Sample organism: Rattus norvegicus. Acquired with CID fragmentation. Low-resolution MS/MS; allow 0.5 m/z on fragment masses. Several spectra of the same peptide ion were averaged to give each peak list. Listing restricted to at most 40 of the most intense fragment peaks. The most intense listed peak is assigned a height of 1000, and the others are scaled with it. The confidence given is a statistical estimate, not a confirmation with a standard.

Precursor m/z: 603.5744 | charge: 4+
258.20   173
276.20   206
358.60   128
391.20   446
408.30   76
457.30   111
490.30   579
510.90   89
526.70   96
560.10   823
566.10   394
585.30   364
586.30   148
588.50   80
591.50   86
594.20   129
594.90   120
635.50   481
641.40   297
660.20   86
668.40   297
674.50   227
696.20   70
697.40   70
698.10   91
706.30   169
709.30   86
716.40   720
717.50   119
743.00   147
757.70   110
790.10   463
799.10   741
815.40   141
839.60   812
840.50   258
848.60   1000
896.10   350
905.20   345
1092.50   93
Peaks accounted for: 276.20 (y2), 391.20 (y3), 490.30 (y4), 716.40 (y6), 815.40 (y7), 408.30 (y7(2+)), 696.20 (y12(2+)), 660.20 (y17(3+)), 709.30 (y18(3+)), 743.00 (y19(3+)), 510.90 (b9(2+)), 706.30 (b12(2+)), 799.10 (b14(2+)), 848.60 (b15(2+)), 905.20 (b16(2+)), 258.20 (y2-H2O), 585.30 (y5-H2O), 697.40 (b12-H2O(2+)), 790.10 (b14-H2O(2+)), 839.60 (b15-H2O(2+)), 896.10 (b16-H2O(2+)), 717.50 (y6 M+1)
Ranked matches:
1. ANTFYRPGLPFFGQVLLVDEK | 99%
Molecular formula: C115H171N27O30; Calculated monoisotopic mass: 2410.2685 Da; Intensity explained: 65%; From protein: Alpha-1-macroglobulin (A1m, Q63041); Location: 354-374; Taxon: Rattus norvegicus